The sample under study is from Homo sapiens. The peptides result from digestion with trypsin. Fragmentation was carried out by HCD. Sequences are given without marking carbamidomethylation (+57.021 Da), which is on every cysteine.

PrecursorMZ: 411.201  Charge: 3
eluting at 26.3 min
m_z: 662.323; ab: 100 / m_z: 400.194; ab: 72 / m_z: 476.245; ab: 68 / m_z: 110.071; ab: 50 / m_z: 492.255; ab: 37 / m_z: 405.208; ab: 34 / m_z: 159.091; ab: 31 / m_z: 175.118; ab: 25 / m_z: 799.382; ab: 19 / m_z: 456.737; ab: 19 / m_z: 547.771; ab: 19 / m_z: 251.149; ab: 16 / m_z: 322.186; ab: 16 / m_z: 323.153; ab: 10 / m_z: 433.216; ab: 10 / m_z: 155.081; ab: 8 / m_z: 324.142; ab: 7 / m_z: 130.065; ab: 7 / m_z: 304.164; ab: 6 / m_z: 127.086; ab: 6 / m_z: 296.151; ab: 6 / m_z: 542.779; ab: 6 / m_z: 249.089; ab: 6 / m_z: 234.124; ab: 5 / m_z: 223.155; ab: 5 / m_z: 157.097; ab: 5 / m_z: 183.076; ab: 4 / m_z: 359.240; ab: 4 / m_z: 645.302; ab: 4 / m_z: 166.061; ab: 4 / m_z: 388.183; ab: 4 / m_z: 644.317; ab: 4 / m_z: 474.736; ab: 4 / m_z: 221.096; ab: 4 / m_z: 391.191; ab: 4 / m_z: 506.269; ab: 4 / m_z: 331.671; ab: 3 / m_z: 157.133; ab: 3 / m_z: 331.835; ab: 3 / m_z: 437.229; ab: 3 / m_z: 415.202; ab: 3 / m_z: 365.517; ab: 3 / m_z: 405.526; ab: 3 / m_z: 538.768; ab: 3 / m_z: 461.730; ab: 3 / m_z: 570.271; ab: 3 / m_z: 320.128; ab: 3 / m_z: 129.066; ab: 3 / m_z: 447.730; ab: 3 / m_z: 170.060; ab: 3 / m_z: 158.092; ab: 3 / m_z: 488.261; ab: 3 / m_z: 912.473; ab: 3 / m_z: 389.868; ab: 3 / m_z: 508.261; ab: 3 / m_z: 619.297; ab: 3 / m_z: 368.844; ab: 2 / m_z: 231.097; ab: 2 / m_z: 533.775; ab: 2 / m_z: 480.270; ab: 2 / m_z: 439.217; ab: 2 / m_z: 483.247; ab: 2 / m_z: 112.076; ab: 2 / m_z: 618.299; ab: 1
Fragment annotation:
imm. H: 110.071
y1-NH3: 158.092
imm. W: 159.091
y1: 175.118
a2: 221.096
internal-LH-CO: 223.155
internal-TE: 231.097
b2: 249.089
internal-LH: 251.149
internal-HW-CO: 296.151
y2: 304.164
b3: 320.128
internal-ALH: 322.186
y5-NH3 2+: 323.153
internal-HW: 324.142
y3-NH3: 388.183
precursor-CH4SO 3+: 389.868
y6-H2O 2+: 391.191
y6 2+: 400.194
y3: 405.208
precursor-NH3 3+: 405.526
b4-H2O: 415.202
internal-LHW: 437.229
y7-H2O 2+: 447.730
y7 2+: 456.737
y4: 476.245
y8-H2O 2+: 483.247
y8 2+: 492.255
b5-CH4SO: 506.269
y9-H2O 2+: 533.775
y9 2+: 542.779
b5: 570.271
y5-H2O: 644.317
y5-NH3: 645.302
y5: 662.323
y6: 799.382
y7: 912.473
Matches: {"M[+15.9949]TALHWATER": "near certain"}
Modified residues: oxidation on M1
Elemental formula: C53H82N16O16S
Calculated mass: 1230.5815 Da
Matched intensity: 83%
Backbone bonds with an ion: 9 of 9
Protein: GA-binding protein subunit beta-2 (GABPB2, Q8TAK5)
Residues: 105-114
Stretches of unproven order: none